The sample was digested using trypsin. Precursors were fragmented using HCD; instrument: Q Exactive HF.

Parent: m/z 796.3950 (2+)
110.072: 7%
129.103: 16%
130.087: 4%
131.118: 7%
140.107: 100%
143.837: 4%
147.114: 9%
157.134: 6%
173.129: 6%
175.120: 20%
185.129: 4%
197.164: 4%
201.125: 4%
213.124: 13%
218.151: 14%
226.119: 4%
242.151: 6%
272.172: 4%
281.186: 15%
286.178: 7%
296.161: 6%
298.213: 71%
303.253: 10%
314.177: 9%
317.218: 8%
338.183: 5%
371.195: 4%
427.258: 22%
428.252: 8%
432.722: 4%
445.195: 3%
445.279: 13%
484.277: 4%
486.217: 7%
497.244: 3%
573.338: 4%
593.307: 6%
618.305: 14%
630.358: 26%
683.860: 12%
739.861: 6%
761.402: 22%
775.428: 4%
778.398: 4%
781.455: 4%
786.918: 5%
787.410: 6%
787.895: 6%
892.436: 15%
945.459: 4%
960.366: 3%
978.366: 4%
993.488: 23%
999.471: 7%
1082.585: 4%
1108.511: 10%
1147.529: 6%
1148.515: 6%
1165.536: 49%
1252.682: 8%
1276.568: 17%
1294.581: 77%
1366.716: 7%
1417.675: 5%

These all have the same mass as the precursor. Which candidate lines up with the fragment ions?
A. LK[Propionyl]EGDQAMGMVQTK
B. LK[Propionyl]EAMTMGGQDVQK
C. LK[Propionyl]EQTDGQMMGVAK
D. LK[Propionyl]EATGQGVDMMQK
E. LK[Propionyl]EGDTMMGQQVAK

The peptide is LK[Propionyl]EGDTMMGQQVAK (E).

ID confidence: strong, 90%
Annotation: y12+ (1294.581); b2+ (298.213); y11+ (1165.536); y6+ (630.358); y9+ (993.488); y7+ (761.402); b3+ (427.258); y12-H2O+ (1276.568); y1-H2O+ (129.103); b2-NH3+ (281.186); y8+ (892.436); y2+ (218.151); y4+ (445.279); y10+ (1108.511); y1+ (147.114); y3+ (317.218); y4-NH3+ (428.252); p-NH3++ (787.895); b10+ (1147.529); y13++ (739.861); y11-NH3+ (1148.515); y2-NH3+ (201.125); y1-NH3+ (130.087); int(K[Propionyl]EG) (371.195); b4+ (484.277); y5+ (573.338); y9++ (497.244)